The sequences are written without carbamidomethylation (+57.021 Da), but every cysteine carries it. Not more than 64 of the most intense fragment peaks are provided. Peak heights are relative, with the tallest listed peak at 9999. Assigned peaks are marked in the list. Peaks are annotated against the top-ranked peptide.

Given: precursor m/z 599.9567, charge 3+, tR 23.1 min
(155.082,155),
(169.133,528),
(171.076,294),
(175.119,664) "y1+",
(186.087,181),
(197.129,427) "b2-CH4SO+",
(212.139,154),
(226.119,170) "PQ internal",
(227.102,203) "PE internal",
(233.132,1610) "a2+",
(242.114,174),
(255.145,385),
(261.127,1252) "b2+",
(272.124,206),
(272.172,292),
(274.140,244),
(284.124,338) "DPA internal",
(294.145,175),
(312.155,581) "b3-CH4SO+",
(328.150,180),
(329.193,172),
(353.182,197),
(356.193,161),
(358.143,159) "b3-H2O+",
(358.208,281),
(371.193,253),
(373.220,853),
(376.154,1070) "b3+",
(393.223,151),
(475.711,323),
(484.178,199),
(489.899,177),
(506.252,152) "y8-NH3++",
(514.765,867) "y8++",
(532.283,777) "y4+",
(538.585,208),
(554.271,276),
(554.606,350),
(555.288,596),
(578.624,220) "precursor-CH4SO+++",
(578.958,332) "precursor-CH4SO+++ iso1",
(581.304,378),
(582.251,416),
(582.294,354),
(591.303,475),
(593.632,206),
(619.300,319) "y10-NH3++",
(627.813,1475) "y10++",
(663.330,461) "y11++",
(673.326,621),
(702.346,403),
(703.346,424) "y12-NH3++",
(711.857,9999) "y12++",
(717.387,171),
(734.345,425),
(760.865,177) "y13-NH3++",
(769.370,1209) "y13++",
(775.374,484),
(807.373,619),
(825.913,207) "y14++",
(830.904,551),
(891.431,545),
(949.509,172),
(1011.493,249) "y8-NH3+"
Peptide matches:
- M(ox)LDPAPEPQRDQTQR	0.99
Modified residues: oxidation on M1 | Chemical formula: C73H120N24O27S | Monoisotopic mass: 1796.8475 Da | Mass error: +0.4 ppm | Matched intensity: 64% | Backbone bonds with an ion: 8 of 14 | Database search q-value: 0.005 | Protein's organism: Homo sapiens | Precursor neutral mass: 1796.848 Da | Order not fixed by the main ion series: P6-E7, P8-D11, Q12-Q14

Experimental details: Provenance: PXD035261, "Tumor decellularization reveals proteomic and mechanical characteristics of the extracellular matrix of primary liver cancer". Source species: Homo sapiens. Digest: trypsin. Run on Orbitrap Fusion Lumos, fragmented with HCD.